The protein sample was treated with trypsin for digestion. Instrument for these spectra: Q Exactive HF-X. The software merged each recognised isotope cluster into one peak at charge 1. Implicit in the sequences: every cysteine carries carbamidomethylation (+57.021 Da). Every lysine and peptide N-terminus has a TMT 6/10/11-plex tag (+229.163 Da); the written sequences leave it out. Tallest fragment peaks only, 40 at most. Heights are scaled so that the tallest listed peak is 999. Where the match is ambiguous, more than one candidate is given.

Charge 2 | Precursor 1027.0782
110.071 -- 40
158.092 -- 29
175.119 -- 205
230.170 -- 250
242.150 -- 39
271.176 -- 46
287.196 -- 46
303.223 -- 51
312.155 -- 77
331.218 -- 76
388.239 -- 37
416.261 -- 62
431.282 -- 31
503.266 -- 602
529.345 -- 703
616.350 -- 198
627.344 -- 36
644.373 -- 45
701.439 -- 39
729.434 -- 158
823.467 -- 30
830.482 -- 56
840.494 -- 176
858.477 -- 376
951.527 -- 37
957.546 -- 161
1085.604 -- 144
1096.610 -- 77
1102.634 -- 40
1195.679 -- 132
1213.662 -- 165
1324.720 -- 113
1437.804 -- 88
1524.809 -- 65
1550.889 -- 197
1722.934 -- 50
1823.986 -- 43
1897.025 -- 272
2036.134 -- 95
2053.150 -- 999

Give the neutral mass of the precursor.
2052.142 Da, the result of (m/z minus 1.00728) times 2.

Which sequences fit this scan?
TGDLLEVQQPVDLGALR [99%]

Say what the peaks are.
- y1-NH3, 158.092
- y1, 175.119
- intact tag, 230.170
- int. LGA, 242.150
- y2-NH3, 271.176
- a1, 303.223
- int. PVD, 312.155
- b1, 331.218
- b2, 388.239
- y4, 416.261
- b3, 503.266
- y5, 529.345
- b4, 616.350
- y6-NH3, 627.344
- y6, 644.373
- a5, 701.439
- b5, 729.434
- y8-NH3, 823.467
- a6, 830.482
- y8, 840.494
- b6, 858.477
- y9-NH3, 951.527
- b7, 957.546
- b8, 1085.604
- y10, 1096.610
- y11, 1195.679
- b9, 1213.662
- y12, 1324.720
- y13, 1437.804
- b12, 1524.809
- y14, 1550.889
- y16, 1722.934
- precursor, 2053.150

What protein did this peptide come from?
5-oxoprolinase (OPLAH, O14841), residues 157 to 173.